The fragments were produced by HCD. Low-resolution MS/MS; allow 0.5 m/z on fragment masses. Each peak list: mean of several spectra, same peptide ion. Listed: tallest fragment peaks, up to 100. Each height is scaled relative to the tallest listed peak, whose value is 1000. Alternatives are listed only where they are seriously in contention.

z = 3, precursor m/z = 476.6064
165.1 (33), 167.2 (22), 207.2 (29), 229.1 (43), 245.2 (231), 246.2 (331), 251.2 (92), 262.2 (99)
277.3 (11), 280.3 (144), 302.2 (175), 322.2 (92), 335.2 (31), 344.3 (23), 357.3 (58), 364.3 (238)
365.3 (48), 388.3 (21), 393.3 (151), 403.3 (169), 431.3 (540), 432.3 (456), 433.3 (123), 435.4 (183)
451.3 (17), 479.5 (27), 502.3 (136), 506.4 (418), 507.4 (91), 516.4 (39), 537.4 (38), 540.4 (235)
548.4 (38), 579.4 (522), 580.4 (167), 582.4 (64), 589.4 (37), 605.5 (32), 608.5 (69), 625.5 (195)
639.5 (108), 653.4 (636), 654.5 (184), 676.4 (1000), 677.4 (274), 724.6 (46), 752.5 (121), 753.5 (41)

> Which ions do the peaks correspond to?
229.1 y2-NH3
246.2 y2
357.3 y3-H2O
364.3 b3
365.3 b3 M+1
388.3 y7 2+
432.3 y4
433.3 y4 M+1
435.4 b4
506.4 b5
507.4 b5 M+1
579.4 y5
580.4 y5 M+1
653.4 b6
654.5 b6 M+1
676.4 y6
677.4 y6 M+1
752.5 b7
753.5 b7 M+1

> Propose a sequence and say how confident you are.
ILHAAFVPFGEVK (prob. 99%)